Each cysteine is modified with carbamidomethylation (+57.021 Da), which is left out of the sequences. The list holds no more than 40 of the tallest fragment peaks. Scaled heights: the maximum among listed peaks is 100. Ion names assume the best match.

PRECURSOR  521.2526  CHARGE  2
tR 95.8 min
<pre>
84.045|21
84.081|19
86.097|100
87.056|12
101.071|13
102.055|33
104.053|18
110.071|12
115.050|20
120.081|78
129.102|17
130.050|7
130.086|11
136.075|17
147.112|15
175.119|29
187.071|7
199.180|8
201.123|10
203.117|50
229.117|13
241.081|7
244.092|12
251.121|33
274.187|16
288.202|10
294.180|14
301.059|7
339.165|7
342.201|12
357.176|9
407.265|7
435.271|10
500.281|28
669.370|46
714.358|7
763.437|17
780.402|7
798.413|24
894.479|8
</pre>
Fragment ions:
m/z 175.119: y_1+
m/z 288.202: y_2+
m/z 435.271: y_3+
m/z 669.370: y_5+
m/z 798.413: y_6+
m/z 115.050: b_2+
m/z 244.092: b_3+
m/z 780.402: y_6-H2O+
m/z 87.056: a_2+
m/z 187.071: internal GE
m/z 84.045: imm(E-H2O)
m/z 86.097: imm(L/I)
m/z 102.055: imm(E)
m/z 120.081: imm(F)
Candidate: GGEEFSFLR - firm, 99%
Formula: C47H68N12O15
Theoretical neutral mass: 1040.4927 Da
Neutral mass: 1040.491 Da

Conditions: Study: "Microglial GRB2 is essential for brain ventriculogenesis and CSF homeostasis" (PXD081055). The specimen is from Mus musculus. Enzyme: trypsin. Fragmentation was carried out by HCD, with Q Exactive Plus as the instrument.